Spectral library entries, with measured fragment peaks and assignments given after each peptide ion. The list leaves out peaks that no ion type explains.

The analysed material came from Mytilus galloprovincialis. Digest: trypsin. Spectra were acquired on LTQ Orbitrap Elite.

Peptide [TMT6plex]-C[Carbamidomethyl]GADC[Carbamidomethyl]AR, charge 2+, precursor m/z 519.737
BEGIN PEAKS
mz 112.087 intensity 125 imm. R-NH3
mz 158.092 intensity 204 y1-NH3
mz 175.119 intensity 789 y1
mz 229.130 intensity 194 y2-NH3
mz 230.170 intensity 519 cleaved tag
mz 362.206 intensity 161 a1
mz 390.201 intensity 222 b1
mz 404.125 intensity 95 int(GADC[Carbamidomethyl])
mz 406.186 intensity 1000 y3
mz 447.222 intensity 174 b2
mz 633.286 intensity 870 b4
mz 649.272 intensity 196 y6
mz 765.320 intensity 257 a5
mz 793.316 intensity 280 b5
END PEAKS
Estimated probability: 95%